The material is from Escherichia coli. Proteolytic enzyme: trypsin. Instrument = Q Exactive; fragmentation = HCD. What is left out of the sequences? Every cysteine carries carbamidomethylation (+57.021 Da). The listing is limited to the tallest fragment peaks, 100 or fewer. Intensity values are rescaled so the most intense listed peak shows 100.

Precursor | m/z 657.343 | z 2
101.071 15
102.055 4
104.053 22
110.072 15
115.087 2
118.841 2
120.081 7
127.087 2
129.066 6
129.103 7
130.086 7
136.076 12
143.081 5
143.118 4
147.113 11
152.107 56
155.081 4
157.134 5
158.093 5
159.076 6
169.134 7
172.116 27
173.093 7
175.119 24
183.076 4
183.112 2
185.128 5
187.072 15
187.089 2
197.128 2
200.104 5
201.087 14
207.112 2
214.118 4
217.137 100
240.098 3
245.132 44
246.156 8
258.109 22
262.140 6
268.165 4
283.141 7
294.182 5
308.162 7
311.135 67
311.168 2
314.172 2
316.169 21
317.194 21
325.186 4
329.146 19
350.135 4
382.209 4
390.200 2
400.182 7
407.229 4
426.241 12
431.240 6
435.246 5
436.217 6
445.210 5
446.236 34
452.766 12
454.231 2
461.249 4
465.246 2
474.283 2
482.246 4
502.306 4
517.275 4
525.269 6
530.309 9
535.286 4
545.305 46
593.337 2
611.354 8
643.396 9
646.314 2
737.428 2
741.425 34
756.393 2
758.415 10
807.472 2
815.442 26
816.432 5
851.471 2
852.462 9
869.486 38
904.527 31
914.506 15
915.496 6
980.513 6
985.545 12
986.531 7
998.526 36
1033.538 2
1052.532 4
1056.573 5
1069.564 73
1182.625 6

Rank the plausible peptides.
MLAEQK[Crotonyl]VEAAR
Assignment confidence: 90%

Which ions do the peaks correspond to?
- 101.071: immonium Q
- 102.055: immonium E
- 104.053: immonium M
- 115.087: internal AA-28
- 143.081: internal AA
- 157.134: internal LA-28
- 158.093: y(1)-17
- 173.093: internal AE-28
- 175.119: y(1)
- 183.076: internal AE-18
- 185.128: internal LA
- 201.087: internal AE
- 217.137: a(2)
- 240.098: internal EQ-18
- 245.132: b(2)
- 246.156: y(2)
- 258.109: internal EQ
- 311.135: internal AEQ-18
- 314.172: internal LAE
- 316.169: b(3)
- 317.194: y(3)
- 325.186: internal QK[Crotonyl]
- 329.146: internal AEQ
- 426.241: y(7)-18(2+)
- 435.246: y(7)(2+)
- 436.217: internal EQK[Crotonyl]-18
- 445.210: b(4)
- 446.236: y(4)
- 454.231: internal EQK[Crotonyl]
- 525.269: internal AEQK[Crotonyl]
- 535.286: y(9)(2+)
- 545.305: y(5)
- 741.425: y(6)
- 851.471: y(7)-18
- 852.462: y(7)-17
- 869.486: y(7)
- 980.513: y(8)-18
- 998.526: y(8)
- 1052.532: y(9)-17
- 1069.564: y(9)

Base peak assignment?
The ion at m/z 217.137 is a(2), corresponding to the first 2 residues (ML), charge 1+, minus CO.

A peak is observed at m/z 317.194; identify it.
Peak at m/z 317.194, assigned y(3): the last 3 residues (AAR), charge 1+.

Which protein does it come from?
Chaperone protein HscA (hscA, P0A6Z2), residues 528 to 538.

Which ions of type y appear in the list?
y1, y2, y3, y4, y5, y6, y7, y8 and y9.